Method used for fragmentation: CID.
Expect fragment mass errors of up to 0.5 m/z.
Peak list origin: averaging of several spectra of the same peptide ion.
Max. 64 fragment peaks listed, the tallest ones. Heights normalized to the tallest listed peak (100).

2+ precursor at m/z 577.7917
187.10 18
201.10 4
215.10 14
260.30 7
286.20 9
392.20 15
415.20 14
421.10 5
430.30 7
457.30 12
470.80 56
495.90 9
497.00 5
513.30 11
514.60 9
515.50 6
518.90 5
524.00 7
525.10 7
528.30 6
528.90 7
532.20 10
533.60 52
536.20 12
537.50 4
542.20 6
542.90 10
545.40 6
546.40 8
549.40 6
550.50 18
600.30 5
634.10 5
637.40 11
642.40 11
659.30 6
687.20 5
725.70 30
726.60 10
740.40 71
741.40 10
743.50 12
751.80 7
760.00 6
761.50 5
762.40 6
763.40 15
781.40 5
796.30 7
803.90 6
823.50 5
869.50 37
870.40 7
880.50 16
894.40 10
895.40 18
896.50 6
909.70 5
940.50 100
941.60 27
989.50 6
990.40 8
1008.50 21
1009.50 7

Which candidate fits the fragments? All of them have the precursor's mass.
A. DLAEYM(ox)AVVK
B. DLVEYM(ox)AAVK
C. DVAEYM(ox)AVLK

(C)

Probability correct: 99%
Fragment ions: a2+ 187.10; b2+ 215.10; y2+ 260.30; b3+ 286.20; b4+ 415.20; y4+ 430.30; y8++ 470.80; y6+ 740.40; y6+ M+1 741.40; b7+ 796.30; y7+ 869.50; y7+ M+1 870.40; b8+ 895.40; b8+ M+1 896.50; y8+ 940.50; y8+ M+1 941.60; b9-H2O+ 990.40; b9+ 1008.50; b9+ M+1 1009.50